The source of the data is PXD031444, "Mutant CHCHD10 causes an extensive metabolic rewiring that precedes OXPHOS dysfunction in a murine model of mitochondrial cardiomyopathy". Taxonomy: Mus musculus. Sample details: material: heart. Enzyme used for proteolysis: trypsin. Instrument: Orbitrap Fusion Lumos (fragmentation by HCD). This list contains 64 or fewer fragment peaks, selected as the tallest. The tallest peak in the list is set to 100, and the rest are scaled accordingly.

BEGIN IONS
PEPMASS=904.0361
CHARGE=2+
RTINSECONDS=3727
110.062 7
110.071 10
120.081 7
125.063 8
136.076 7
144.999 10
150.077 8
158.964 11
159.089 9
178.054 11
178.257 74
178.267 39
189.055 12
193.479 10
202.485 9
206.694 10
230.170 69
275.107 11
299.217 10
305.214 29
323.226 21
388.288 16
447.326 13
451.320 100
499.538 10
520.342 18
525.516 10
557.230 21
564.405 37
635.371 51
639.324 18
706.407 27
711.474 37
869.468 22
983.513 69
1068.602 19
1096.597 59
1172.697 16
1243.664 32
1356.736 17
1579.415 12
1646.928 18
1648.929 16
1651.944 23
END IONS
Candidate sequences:
#1 SK[TMTpro]DAYNIFLK[TMTpro] [99%]
Elemental formula: C72[13C]14H137N15[15N]4O22 | Calculated mass: 1806.0537 Da | Mass error: +2.2 ppm | Explained intensity: 51%
Ions assigned:
451.320  y1
983.513  b6
1096.597  b7
635.371  b3
564.405  y2
711.474  y3
1243.664  b8
305.214  tag ion
706.407  b4
869.468  b5
1068.602  a7
520.342  b2
1172.697  y7
136.076  immonium Y
120.081  immonium F